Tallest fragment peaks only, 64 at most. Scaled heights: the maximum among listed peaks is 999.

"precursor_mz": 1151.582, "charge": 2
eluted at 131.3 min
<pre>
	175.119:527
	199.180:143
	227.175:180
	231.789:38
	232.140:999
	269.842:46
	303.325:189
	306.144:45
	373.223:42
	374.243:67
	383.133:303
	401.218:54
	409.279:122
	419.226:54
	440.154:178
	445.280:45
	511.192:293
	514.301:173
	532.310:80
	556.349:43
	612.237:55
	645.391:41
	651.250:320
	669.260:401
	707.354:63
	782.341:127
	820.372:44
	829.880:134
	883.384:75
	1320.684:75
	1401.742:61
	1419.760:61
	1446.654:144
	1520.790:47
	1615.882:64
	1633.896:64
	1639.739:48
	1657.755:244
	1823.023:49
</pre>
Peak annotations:
175.119 y1 +R
232.140 y2 +G
383.133 y3 +C(triox)
440.154 y4 +G
511.192 y5 +A
612.237 y6 +T
669.260 y7 +G
782.341 y8 +I
883.384 y9 +T
1446.654 y14
1657.755 y16 +PN
227.175 b2 +II
374.243 b3 +F
445.280 b4 +A
532.310 b5 +S
645.391 b6 +L
1320.684 b12
1419.760 b13 +V
1633.896 b15 +TI
651.250 y7-H2O
1639.739 y16-H2O
820.372 y16-H2O++
514.301 b5-H2O
1401.742 b13-H2O
1615.882 b15-H2O
199.180 a2
306.144 int(FAS)
419.226 int(IFAS)
Assignment: IIFASLPNPEHTVTIGTAGC(triox)GR (90%)
Formula: C99H160N28O33S; Calculated mass: 2301.1423 Da; Share of listed intensity explained: 86%; Cleavages seen: 16 of 21

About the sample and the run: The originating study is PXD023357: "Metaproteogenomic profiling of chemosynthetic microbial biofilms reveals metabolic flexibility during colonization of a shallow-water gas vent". Sample conditions: organism: microbial mat metagenome (Epsilon- and Gammaproteobacteria); material: filamentous microbial biofilm; setting: shallow-water marine gas vent, about 3 m depth; extract: total protein, Laemmli buffer and urea, in-gel trypsin digest; method: label-free nanoLC-MS/MS, C18, Q Exactive HF, data-dependent acquisition. Digestion protease: trypsin.